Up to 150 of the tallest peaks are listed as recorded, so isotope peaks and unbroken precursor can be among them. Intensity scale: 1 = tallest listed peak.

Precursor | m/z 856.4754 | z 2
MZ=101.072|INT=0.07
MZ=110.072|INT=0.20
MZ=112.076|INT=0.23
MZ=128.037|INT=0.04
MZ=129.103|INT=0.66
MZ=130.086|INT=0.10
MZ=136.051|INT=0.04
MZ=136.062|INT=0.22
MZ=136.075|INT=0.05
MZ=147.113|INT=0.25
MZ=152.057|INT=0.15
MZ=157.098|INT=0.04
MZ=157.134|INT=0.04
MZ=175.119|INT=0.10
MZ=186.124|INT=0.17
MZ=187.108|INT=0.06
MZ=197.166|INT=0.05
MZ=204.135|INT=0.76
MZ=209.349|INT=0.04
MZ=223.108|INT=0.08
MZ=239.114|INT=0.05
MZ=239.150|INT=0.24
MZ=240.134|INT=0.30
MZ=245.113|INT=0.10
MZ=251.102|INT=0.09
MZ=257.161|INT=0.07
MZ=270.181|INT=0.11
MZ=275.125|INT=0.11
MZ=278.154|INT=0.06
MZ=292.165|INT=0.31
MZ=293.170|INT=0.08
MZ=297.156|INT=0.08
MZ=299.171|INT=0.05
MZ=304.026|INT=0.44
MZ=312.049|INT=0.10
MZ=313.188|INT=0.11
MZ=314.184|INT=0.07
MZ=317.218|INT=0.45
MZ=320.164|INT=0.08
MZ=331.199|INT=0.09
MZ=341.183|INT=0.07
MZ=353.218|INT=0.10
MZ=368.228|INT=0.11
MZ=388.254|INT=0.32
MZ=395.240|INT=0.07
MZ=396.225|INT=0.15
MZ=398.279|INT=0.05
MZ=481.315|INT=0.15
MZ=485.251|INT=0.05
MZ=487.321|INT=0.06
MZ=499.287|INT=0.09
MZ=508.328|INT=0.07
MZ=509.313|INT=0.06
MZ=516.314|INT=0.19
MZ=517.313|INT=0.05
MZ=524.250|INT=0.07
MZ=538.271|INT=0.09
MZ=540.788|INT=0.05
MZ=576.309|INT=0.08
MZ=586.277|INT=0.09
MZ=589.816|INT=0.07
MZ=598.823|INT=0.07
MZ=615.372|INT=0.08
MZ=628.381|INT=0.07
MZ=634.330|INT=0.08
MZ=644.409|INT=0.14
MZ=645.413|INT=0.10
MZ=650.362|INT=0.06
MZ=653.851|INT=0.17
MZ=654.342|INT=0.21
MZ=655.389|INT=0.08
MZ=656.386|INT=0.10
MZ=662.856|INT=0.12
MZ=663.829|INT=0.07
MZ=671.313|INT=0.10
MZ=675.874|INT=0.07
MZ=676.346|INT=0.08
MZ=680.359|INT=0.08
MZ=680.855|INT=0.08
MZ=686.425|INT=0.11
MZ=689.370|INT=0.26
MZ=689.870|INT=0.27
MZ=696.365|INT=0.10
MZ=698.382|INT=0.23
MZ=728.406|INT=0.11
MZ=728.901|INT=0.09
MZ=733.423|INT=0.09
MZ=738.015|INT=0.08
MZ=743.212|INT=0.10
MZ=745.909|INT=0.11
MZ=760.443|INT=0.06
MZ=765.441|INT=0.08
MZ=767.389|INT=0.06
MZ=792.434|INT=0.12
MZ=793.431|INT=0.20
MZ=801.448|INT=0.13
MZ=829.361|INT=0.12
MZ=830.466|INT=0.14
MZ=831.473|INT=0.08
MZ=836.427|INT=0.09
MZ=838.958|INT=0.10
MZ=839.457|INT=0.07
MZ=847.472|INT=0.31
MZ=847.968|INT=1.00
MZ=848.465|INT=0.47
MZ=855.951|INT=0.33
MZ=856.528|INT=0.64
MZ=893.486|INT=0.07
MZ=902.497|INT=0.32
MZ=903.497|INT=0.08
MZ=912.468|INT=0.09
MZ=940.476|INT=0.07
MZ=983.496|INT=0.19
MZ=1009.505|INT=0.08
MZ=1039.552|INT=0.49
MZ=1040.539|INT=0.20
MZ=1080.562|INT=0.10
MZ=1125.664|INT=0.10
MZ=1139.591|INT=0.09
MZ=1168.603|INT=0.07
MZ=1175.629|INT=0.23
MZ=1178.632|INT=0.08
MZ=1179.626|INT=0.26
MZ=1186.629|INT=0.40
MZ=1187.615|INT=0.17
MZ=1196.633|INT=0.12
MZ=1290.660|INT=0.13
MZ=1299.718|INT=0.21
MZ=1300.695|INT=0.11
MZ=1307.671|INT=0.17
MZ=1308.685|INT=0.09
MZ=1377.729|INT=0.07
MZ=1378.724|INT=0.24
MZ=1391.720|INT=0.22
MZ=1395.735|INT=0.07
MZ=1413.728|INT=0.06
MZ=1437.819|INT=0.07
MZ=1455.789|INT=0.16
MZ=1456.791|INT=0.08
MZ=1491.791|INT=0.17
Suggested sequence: QKGVLFHTDAVQAIGK (confident, 99%)
Formula: C77H126N22O22 | Calculated mass: 1710.9417 Da | Precursor error: -3.2 ppm | Bond coverage: 15 of 15 | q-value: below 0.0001 | Source protein: cysteine desulfurase (nifS, A0AAI8QG93) | Location: 171-186 | Neutral mass: 1710.936 Da | Residues whose order the peaks leave open: none
Peak annotations: a1 101.072; imm(H) 110.072; y1-H2O 129.103; y1-NH3 130.086; y1 147.113; int. GV 157.098; y2-H2O 186.124; y2-NH3 187.108; y2 204.135; int. HT 239.114; b2-H2O 239.150; b2-NH3 240.134; b2 257.161; int. GVL 270.181; b3-NH3 297.156; int. AVQ 299.171; int. QAI 313.188; b3 314.184; y3 317.218; y4 388.254; b4-H2O 395.240; b4-NH3 396.225; int. KGVL 398.279; y5-NH3 499.287; b5-H2O 508.328; b5-NH3 509.313; y5 516.314; y5 13C 517.313; b10-NH3++ 540.788; b11-H2O++ 589.816; b11++ 598.823; y6 615.372; y12++ 650.362; b12-H2O++ 653.851; b12-NH3++ 654.342; b6-H2O 655.389; b6-NH3 656.386; b12++ 662.856; y7 686.425; b13-H2O++ 689.370; b13-NH3++ 689.870; b13++ 698.382; y14++ 728.406; y14++ 13C 728.901; b14-H2O++ 745.909; y15++ 792.434; b7-NH3 793.431; y8 801.448; parent-H2O++ 847.472; parent-NH3++ 847.968; parent-NH3++ 13C 848.465; b8-H2O 893.486; y9 902.497; y9 13C 903.497; b9-NH3 1009.505; y10 1039.552; b10-NH3 1080.562; y11-H2O 1168.603; b11-H2O 1178.632; b11-NH3 1179.626; y11 1186.629; b11 1196.633; y12 1299.718; b12-NH3 1307.671; b12-NH3 13C 1308.685; b13-H2O 1377.729; b13-NH3 1378.724; b13 1395.735; y14 1455.789; y14 13C 1456.791; b14-NH3 1491.791

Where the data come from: Species of origin: Helicobacter cinaedi CCUG 18818 = ATCC BAA-847. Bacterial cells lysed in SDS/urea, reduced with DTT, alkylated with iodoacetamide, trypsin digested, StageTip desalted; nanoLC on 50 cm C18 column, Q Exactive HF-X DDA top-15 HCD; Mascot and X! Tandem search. Experimental condition: strain: ATCC BAA-847. Proteins were cut into peptides with trypsin.